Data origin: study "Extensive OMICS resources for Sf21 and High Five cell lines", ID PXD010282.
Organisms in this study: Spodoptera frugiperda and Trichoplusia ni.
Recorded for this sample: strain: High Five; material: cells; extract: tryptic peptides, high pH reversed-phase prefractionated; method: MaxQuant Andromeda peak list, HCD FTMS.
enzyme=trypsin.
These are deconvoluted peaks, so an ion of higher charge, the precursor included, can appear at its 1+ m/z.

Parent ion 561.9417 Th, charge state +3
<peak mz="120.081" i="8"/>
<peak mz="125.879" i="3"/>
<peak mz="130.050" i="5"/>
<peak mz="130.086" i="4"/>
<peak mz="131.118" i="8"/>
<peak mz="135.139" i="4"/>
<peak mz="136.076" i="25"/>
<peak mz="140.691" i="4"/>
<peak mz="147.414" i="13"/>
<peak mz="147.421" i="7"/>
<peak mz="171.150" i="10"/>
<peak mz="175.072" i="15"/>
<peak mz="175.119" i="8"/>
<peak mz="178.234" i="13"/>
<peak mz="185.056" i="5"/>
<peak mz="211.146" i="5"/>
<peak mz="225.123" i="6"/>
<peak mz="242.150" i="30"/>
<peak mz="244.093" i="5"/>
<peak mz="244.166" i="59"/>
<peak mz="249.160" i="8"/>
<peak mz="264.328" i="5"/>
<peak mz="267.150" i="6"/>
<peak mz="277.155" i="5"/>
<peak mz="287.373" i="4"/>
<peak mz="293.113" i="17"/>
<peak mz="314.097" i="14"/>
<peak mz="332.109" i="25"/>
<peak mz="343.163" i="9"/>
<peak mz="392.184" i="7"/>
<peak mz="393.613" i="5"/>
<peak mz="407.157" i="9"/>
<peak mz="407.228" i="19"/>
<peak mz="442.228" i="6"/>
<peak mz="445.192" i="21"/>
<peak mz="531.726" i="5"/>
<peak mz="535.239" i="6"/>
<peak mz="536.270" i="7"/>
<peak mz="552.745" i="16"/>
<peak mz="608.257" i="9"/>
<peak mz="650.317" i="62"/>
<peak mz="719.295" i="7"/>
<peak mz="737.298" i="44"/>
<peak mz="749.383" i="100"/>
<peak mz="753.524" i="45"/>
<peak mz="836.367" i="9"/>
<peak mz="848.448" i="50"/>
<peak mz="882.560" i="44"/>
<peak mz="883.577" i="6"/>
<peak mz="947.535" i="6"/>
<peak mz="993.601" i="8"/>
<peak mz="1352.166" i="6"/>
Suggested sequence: DSELYEVVVNEYPK
Confidence in the match: 99%
Formula: C76H114N16O27
Calculated mass: 1682.8039 Da
Matched intensity: 66%
Species: Trichoplusia ni
Measured neutral mass: 1682.803 Da
Ion assignments: 130.086: y(1)-NH3 | 136.076: imm Y | 175.072: a(2) | 185.056: b(2)-H2O | 244.093: internal NE | 244.166: y(2) | 249.160: internal LY-CO | 277.155: internal LY | 293.113: internal YE | 314.097: b(3)-H2O | 332.109: b(3) | 343.163: internal VNE | 392.184: internal YEV | 407.157: internal NEY | 407.228: y(3) | 442.228: internal VVNE | 445.192: b(4) | 535.239: internal ELYE | 536.270: y(4) | 608.257: b(5) | 650.317: y(5) | 719.295: b(6)-H2O | 737.298: b(6) | 749.383: y(6) | 836.367: b(7) | 848.448: y(7)